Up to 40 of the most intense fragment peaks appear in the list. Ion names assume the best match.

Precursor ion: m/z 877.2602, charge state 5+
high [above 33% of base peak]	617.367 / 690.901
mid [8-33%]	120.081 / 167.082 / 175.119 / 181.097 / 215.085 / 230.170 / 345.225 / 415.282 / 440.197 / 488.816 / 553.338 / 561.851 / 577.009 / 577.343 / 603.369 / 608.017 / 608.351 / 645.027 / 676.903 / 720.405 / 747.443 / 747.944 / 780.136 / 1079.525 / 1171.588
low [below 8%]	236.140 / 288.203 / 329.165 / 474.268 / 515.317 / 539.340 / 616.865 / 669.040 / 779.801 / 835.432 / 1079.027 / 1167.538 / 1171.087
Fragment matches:
ion	m/z
y1	175.119
y2	288.203
y3	345.225
y4	474.268
y6	720.405
y7	835.432
imm. F	120.081
cleaved tag	230.170
Candidates:
#1 (tmt)-MMDFETFLPMLQHISK(tmt)NK(tmt)DTGTYEDFVEGLR with an M+2 precursor | 0.55
Precursor neutral mass: 4381.265 Da (M+2 peak)

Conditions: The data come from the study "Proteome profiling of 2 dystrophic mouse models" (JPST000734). The sample was obtained from Mus musculus. Experimental condition: strain: C57BL/6 background; material: tibialis anterior muscle; health: mixed: healthy and Duchenne muscular dystrophy models; time: 16 weeks of age; multiplexed genotypes: wild type, mdx, mdx52 (3 mice each); fraction: IEF fraction 44. Digestion was done with trypsin. Setup: Q Exactive, HCD.